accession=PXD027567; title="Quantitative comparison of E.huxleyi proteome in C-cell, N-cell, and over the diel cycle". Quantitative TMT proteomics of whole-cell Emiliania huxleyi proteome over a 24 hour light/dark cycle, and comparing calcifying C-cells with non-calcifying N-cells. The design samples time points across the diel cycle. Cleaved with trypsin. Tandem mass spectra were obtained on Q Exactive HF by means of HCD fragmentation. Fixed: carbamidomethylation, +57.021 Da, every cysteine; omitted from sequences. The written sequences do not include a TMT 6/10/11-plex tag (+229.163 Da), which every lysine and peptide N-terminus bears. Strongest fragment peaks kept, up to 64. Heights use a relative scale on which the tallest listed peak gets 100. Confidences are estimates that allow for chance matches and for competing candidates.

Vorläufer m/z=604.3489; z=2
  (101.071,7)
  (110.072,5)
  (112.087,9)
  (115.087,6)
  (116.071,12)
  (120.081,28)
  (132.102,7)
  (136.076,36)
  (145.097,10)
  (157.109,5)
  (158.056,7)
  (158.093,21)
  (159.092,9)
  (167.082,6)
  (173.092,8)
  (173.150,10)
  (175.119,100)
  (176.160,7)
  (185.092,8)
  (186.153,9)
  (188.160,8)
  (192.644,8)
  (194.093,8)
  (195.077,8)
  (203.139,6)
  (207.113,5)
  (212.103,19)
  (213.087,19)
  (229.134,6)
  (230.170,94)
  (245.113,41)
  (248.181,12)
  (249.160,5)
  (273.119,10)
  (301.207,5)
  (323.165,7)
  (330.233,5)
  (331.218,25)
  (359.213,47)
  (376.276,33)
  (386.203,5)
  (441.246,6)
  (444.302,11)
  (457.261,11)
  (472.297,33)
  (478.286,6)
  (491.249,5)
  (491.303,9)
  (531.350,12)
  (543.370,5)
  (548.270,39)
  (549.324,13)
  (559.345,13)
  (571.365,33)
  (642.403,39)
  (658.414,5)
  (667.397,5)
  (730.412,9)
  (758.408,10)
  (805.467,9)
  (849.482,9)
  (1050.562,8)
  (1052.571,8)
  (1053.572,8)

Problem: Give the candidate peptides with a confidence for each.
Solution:
1. EIVAYLDR - very high, 99%

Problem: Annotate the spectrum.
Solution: imm R-NH3 at 112.09; imm Y at 136.08; y1-H2O at 157.11; y1-NH3 at 158.09; y1 at 175.12; cleaved tag at 230.17; y2-NH3 at 273.12; a1 at 331.22; b1 at 359.21; y3-NH3 at 386.20; a2 at 444.30; b2 at 472.30; a3 at 543.37; b3 at 571.37; b4 at 642.40; b5 at 805.47; y7 at 849.48

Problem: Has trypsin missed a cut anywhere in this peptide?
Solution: No missed cleavages.

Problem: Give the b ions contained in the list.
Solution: b1, b2, b3, b4 and b5.

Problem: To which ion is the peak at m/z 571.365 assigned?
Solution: You are looking at b3 at m/z 571.365, which corresponds to the first 3 residues (EIV), charge 1+.

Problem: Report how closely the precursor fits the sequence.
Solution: The computed m/z is 604.3478; the error is therefore +1.8 ppm.